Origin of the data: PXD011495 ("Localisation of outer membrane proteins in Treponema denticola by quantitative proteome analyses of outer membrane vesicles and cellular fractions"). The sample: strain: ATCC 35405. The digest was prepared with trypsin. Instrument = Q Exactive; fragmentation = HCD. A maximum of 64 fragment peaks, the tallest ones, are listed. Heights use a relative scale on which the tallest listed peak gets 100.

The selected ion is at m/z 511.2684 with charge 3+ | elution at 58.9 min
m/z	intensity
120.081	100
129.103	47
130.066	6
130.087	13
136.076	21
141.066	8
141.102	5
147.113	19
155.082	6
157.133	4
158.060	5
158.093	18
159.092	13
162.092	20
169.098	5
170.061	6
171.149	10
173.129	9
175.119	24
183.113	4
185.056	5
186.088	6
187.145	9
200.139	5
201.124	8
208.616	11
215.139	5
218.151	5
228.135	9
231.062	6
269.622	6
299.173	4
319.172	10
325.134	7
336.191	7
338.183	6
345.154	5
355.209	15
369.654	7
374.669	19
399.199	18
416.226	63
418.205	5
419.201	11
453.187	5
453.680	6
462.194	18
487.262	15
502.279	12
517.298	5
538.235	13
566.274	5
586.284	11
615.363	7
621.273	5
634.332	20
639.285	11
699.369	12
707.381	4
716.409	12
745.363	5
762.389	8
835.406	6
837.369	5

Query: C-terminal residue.
Arginine (R).

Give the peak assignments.
175.119 (y1 +R); 319.172 (y3 +GS); 416.226 (y4 +P); 208.616 (y4++); 487.262 (y5 +A); 634.332 (y6 +F); 762.389 (y7 +Q); 231.062 (b2 +DD); 586.284 (b5 +LKN); 699.369 (b6 +I); 158.093 (y1-NH3); 399.199 (y4-NH3); 745.363 (y7-NH3); 141.102 (int. AP-CO); 155.082 (int. PG); 169.098 (int. AP); 200.139 (int. NI-CO); 228.135 (int. NI); 299.173 (int. NIA); 120.081 (imm F)

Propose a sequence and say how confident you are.
DDLKNIAQFAPGSR
Reliability: very high

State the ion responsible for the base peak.
m/z 120.081 is assigned as imm F, that is, the immonium ion of phenylalanine.

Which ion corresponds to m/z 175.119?
That's y1 at m/z 175.119, in other words the last residue (R), charge 1+.